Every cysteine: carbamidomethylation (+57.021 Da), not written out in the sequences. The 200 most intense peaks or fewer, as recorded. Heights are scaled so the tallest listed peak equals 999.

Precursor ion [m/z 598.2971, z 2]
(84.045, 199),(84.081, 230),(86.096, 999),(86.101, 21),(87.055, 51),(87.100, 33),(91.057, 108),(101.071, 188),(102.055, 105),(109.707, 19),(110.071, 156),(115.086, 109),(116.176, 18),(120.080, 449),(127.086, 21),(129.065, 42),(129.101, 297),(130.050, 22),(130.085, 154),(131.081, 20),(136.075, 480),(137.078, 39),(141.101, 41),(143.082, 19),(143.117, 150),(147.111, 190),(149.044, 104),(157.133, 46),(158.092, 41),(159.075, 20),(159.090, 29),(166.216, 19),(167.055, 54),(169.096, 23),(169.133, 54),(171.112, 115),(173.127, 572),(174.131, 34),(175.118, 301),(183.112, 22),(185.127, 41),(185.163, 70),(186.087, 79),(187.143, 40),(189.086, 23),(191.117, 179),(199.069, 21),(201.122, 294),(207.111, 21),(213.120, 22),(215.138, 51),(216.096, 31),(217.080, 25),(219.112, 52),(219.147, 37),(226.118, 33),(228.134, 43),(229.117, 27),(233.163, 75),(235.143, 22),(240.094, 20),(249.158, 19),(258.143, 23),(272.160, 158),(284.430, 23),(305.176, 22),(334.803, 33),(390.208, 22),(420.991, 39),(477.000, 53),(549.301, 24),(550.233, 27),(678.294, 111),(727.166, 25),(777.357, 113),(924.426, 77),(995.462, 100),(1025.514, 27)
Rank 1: SIAFVQCAGSR, almost certain
Elemental formula: C50H82N16O16S
Calculated monoisotopic mass: 1194.5815 Da
Mass error: -1.6 ppm
Peak identities: 84.045: imm. Q-NH3; 86.096: imm. L/I; 87.100: imm. L/I isotope; 101.071: imm. Q; 120.080: imm. F; 129.065: internal-AG; 157.133: internal-IA-CO; 158.092: y1-NH3; 173.127: a2; 174.131: a2 isotope; 175.118: y1; 183.112: b2-H2O; 185.127: internal-IA; 191.117: internal-AF-CO; 201.122: b2; 216.096: internal-AGS; 219.112: internal-AF; 228.134: internal-VQ; 272.160: b3; 390.208: y4; 550.233: y5; 678.294: y6; 777.357: y7; 924.426: y8; 995.462: y9

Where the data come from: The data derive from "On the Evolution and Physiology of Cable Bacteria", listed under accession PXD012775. The material is from Candidatus Electronema. Recorded for this sample: material: freshwater sediment enrichment lysate. The digesting enzyme was trypsin. Instrument | Q Exactive. The software merged each recognised isotope cluster into one peak at charge 1.